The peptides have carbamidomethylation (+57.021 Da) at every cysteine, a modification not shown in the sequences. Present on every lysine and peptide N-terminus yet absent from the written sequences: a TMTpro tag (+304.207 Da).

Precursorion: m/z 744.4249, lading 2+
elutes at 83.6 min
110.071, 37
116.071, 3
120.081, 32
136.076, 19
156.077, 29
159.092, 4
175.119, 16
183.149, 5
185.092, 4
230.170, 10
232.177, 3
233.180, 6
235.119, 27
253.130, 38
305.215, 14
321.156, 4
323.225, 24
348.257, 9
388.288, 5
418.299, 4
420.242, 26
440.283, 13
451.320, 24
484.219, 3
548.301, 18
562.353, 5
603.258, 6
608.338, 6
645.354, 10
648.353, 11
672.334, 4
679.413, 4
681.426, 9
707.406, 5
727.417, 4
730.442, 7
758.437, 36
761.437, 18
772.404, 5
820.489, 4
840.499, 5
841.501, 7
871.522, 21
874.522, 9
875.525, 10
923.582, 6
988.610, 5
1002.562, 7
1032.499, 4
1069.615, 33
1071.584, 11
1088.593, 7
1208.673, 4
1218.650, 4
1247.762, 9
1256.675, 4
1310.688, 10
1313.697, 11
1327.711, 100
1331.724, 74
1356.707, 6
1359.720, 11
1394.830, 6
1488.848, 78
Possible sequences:
* DVELLIYYR, 90%
Mods: only the fixed ones
Molecular formula: C64[13C]7H111N13[15N]2O19
Precursor error: -0.3 ppm
Explained intensity: 13%
Bond coverage: 5 of 8
Stretches of unproven order: V2-E3, I6-Y8
Fragment ions: b1 420.242, immonium Y 136.076, b4 761.437, y1 175.119, cleaved tag 305.215, b3 648.353, b5 874.522, y6 840.499, y2-NH3 321.156, y5 727.417, y3-NH3 484.219

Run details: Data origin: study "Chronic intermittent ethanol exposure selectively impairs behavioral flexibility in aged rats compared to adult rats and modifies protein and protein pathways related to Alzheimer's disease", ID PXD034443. Derived from Rattus norvegicus. The sample: material: hippocampus; time: aged (70 weeks old at start); tmt mix: ethanol gavage and water gavage rats; fraction: 3. The proteins had been digested by trypsin. Data acquired on Q Exactive HF.